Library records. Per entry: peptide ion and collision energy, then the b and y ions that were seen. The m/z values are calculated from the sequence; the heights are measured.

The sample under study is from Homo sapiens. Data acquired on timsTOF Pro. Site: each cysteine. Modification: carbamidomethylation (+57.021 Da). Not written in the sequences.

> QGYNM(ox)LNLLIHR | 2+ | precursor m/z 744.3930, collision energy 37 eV
	312.178[60] = y2
	349.151[49] = b3
	425.262[100] = y3
	463.194[36] = b4
	538.346[81] = y4
	610.229[26] = b5
	651.430[13] = y5
	723.313[8] = b6
	765.473[77] = y6
	878.557[23] = y7
	1025.592[24] = y8
	1063.524[27] = b9
	1139.635[30] = y9
	1302.699[31] = y10

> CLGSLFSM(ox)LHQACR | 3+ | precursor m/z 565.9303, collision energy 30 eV
	274.122[24] = b2
	331.143[27] = b3
	335.150[29] = y2
	336.156[46] = y5²⁺
	392.698[59] = y6²⁺
	406.187[28] = y3
	418.175[34] = b4
	466.215[34] = y7²⁺
	509.731[37] = y8²⁺
	531.260[18] = b5
	534.245[100] = y4
	583.266[88] = y9²⁺
	639.808[18] = y10²⁺
	671.304[79] = y5
	681.321[28] = b12²⁺
	683.324[44] = y11²⁺
	711.834[31] = y12²⁺
	765.360[8] = b7
	768.377[40] = y13²⁺
	784.388[14] = y6
	931.424[41] = y7
	1018.456[27] = y8

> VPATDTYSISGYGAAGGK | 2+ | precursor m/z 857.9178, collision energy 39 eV
	261.156[48] = y3
	268.166[59] = b3
	332.193[65] = y4
	403.230[50] = y5
	460.251[44] = y6
	484.240[36] = b5
	585.288[36] = b6
	623.315[100] = y7
	680.336[96] = y8
	748.351[67] = b7
	767.368[54] = y9
	835.383[22] = b8
	880.452[66] = y10
	948.467[21] = b9
	967.484[82] = y11
	1130.548[76] = y12
	1231.595[9] = y13
	1255.584[36] = b12
	1518.707[10] = y16

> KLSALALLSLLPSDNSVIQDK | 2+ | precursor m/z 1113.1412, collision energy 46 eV
	262.140[63] = y2
	390.198[70] = y3
	503.282[31] = y4
	513.340[91] = b5
	584.377[73] = b6
	602.351[47] = y5
	689.383[11] = y6
	697.461[45] = b7
	803.426[55] = y7
	810.545[91] = b8
	897.577[54] = b9
	918.453[48] = y8
	1010.661[67] = b10
	1102.537[100] = y10
	1123.745[70] = b11
	1215.622[12] = y11
	1415.738[51] = y13
	1422.857[62] = b14
	1528.822[31] = y14
	1641.906[12] = y15